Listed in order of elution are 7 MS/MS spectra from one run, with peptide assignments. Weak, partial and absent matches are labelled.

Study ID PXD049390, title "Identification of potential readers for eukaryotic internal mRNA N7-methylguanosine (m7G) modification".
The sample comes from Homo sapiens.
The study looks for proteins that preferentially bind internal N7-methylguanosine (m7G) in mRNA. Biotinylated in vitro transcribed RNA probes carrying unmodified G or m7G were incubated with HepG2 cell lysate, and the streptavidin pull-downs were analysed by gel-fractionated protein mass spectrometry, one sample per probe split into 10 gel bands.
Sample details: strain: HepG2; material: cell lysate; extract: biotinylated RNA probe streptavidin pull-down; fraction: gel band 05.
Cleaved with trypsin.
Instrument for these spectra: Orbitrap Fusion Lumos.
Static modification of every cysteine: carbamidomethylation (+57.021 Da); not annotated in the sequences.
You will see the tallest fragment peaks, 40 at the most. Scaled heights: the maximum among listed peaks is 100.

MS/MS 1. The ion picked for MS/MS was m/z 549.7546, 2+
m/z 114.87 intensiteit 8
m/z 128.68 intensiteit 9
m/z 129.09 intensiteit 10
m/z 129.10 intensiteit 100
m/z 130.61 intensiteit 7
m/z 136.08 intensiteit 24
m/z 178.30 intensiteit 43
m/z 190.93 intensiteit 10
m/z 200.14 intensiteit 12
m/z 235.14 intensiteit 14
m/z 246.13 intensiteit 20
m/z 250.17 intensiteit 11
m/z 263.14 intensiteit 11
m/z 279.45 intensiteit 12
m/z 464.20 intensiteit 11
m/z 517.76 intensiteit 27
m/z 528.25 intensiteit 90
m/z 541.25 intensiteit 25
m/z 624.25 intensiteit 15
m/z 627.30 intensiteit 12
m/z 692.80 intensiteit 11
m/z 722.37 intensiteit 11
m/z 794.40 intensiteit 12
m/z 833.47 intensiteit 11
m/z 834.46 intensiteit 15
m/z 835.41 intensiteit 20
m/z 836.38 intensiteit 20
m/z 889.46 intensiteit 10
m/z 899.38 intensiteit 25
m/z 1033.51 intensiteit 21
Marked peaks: 899.38 [y(7)]; 200.14 [b(2)]; 517.76 [precursor-CH4SO++]; 541.25 [precursor-NH3++]
Peptide call: KACSSKM[Oxidation]DR [possible]

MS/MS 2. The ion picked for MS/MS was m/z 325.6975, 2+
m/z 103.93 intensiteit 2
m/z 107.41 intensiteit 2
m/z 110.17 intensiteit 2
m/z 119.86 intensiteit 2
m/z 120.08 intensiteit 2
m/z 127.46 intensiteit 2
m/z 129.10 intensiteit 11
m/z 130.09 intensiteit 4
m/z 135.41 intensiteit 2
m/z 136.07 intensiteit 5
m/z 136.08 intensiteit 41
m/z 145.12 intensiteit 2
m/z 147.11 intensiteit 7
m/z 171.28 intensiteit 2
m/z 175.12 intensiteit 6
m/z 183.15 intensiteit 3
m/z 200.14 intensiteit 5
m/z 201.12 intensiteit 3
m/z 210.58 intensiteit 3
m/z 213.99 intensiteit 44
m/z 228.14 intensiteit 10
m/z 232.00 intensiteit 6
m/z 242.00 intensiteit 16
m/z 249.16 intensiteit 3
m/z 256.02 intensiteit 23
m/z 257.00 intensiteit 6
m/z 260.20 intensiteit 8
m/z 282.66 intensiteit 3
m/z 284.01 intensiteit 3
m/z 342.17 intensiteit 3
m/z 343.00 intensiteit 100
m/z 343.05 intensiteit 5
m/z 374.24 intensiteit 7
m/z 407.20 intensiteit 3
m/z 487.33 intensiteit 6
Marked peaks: none made
Peptide call: no reliable match

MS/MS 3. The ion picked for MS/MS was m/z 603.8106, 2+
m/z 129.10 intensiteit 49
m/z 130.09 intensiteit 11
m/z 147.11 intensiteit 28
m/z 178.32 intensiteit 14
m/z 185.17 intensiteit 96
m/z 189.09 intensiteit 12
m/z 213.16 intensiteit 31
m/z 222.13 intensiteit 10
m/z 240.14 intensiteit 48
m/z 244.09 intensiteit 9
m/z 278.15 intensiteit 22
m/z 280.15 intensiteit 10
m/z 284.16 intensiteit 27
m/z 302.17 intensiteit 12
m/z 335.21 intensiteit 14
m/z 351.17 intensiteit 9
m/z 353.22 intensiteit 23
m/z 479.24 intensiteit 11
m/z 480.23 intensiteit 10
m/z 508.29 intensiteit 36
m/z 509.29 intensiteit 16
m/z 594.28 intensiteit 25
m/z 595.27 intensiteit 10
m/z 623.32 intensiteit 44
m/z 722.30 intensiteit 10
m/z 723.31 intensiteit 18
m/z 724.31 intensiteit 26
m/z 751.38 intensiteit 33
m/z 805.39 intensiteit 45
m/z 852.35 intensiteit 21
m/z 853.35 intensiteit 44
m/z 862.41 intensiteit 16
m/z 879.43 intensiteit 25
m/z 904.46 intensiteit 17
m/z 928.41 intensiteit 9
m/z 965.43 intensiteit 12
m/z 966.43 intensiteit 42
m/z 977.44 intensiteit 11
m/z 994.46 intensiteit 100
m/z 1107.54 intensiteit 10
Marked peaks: none made
Peptide call: unassigned

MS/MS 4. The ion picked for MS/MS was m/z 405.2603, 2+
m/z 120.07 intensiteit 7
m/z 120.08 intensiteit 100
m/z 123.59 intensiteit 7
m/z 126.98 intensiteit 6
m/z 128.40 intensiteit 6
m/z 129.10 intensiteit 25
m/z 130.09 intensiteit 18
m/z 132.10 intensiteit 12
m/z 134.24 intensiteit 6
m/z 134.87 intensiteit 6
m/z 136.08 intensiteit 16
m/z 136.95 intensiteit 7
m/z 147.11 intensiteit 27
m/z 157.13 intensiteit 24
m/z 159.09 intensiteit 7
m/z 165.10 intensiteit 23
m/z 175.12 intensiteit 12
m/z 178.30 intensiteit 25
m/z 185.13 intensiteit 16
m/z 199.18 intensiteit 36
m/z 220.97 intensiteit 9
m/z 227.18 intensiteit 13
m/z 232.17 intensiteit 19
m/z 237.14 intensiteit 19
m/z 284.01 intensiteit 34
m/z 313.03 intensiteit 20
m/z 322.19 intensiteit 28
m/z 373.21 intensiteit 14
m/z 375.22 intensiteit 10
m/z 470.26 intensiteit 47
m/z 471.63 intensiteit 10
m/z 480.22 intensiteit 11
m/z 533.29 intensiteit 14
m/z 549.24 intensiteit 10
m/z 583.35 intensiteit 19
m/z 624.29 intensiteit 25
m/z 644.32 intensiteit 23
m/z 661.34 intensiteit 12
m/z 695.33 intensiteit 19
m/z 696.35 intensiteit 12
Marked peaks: 147.11 [y(1)]; 373.21 [y(3)]; 470.26 [y(4)]; 583.35 [y(5)]; 227.18 [b(2)]; 129.10 [y(1)-H2O]; 130.09 [y(1)-NH3]; 199.18 [a(2)]
Peptide call: IILPPEK [likely]

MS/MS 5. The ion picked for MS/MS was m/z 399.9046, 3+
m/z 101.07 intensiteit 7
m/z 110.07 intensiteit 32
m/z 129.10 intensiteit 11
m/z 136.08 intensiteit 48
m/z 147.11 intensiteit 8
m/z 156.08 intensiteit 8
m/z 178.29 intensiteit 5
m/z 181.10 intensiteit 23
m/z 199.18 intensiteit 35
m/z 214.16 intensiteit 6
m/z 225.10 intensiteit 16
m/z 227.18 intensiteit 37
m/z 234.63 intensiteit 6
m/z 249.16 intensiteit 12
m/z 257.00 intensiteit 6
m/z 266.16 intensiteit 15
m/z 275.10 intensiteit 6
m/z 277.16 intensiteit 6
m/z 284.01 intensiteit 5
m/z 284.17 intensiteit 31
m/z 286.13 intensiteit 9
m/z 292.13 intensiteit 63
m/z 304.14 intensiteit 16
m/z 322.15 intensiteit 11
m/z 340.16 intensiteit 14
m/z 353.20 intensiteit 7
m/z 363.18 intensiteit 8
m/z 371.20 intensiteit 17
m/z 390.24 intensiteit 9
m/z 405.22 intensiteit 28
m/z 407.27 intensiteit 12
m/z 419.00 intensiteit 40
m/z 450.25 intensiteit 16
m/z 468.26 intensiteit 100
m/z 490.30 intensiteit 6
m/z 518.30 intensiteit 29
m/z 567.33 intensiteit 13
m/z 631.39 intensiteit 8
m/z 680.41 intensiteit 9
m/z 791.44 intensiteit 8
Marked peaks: 147.11 [y(1)]; 284.17 [y(2)]; 371.20 [y(3)]; 468.26 [y(4)]; 234.63 [y(4)++]; 567.33 [y(5)]; 680.41 [y(6)]; 227.18 [b(2)]; 390.24 [b(3)]; 518.30 [b(4)]; 631.39 [b(5)]; 129.10 [y(1)-H2O]; 266.16 [y(2)-H2O]; 353.20 [y(3)-H2O]; 450.25 [y(4)-H2O]; 791.44 [y(7)-NH3]; 199.18 [a(2)]; 490.30 [a(4)]; 225.10 [int SH]; 249.16 [int LY-CO]; 277.16 [int LY]; 292.13 [int YQ]; 304.14 [int PSH-H2O]; 322.15 [int PSH]; 405.22 [int LYQ]; 101.07 [Imm-Q]; 110.07 [Imm-H]; 136.08 [Imm-Y]
Peptide call: ILYQIVPSHK [confident]
PTMs: none; Elemental formula: C57H92N14O14; Organism: Homo sapiens

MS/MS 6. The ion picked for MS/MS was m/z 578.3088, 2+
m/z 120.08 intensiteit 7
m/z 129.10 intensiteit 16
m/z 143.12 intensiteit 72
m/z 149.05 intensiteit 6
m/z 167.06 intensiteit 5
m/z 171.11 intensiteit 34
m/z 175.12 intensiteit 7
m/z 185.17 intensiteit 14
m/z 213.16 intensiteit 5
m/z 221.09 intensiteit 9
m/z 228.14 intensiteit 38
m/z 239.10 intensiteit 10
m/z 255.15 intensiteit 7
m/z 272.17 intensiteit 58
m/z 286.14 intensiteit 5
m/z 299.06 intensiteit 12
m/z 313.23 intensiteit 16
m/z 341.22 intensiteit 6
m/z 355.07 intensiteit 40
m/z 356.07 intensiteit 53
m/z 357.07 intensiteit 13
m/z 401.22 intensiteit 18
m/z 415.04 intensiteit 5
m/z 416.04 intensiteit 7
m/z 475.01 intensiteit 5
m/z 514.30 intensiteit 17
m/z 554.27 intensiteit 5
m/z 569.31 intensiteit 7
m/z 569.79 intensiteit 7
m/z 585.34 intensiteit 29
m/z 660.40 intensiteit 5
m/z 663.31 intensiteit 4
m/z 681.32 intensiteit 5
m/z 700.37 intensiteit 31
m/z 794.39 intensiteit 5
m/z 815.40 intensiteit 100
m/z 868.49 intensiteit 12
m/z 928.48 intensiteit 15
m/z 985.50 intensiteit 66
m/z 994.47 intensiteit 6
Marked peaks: 175.12 [y(1)]; 272.17 [y(2)]; 928.48 [y(8)]; 171.11 [b(2)]; 228.14 [b(3)]; 255.15 [y(2)-NH3]; 143.12 [a(2)]; 569.31 [precursor-H2O++]; 569.79 [precursor-NH3++]
Peptide call: LGGSPSQEKPR [possible]

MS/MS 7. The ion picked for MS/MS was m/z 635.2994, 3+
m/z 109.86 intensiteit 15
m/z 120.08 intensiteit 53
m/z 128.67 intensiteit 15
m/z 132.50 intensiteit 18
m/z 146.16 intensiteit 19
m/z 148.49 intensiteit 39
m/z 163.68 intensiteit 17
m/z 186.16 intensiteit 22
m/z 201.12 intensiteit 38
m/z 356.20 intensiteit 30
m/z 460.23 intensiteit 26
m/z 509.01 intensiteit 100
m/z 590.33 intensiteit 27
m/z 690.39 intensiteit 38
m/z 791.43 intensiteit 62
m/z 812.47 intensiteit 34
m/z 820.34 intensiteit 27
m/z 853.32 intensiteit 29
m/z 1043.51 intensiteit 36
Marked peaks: 690.39 [y(6)]; 791.43 [y(7)]; 853.32 [b(8)]; 201.12 [y(2)-NH3]; 120.08 [Imm-F]
Peptide call: M[Oxidation]TGM[Oxidation]GEVDFLTFDPIAK [possible]